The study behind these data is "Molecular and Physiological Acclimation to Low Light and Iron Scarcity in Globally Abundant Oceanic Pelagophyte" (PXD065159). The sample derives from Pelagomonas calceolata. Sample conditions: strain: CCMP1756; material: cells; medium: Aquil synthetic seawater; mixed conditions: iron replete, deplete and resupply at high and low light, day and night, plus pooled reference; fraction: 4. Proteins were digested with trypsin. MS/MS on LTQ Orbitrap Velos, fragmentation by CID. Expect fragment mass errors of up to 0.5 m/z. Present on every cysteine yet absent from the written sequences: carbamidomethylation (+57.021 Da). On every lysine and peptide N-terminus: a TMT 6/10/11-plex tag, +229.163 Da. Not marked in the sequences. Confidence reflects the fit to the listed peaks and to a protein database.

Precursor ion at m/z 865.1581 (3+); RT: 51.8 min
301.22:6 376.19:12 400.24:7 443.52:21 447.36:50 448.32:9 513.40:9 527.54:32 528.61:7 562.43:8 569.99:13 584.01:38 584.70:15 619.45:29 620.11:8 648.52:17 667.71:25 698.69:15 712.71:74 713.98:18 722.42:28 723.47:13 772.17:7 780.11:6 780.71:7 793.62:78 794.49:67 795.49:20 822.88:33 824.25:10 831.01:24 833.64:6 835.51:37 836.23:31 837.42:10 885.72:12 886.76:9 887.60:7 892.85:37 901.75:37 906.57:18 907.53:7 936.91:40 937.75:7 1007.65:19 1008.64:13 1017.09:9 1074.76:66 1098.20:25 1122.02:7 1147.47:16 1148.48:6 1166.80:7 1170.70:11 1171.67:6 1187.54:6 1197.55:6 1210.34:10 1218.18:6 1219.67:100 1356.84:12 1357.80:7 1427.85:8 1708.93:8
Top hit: AVGAKPALAGEYTIACDAK, near certain, 99%
Molecular formula: C107[13C]12H196N25[15N]3O33S
Calculated monoisotopic mass: 2592.4554 Da
Precursor mass error: -1.1 ppm
Explained intensity: 48%
Backbone bonds with an ion: 14 of 18
Protein: Peptidase A1 domain-containing protein (PECAL_4P09930, A0A8J2SSD5)
Order not shown by the fragments: G3-K5, P6-A7, G10-E11
What each peak is:
793.62 y5
712.71 b11++
447.36 y2
936.91 b15++
584.01 b8++
835.51 b13-H2O++
527.54 b7++
619.45 b9++
722.42 y4
443.52 b5++
1007.65 y7
906.57 y6
1147.47 y18++
1008.64 y7 isotope
723.47 y4 isotope
1356.84 y10
376.19 y1
885.72 b5
1170.70 y8
448.32 y2 isotope
562.43 y3
1708.93 y14
1427.85 y11
1166.80 b8
400.24 b2
907.53 y6 isotope
1357.80 y10 isotope
301.22 b1
1171.67 y8 isotope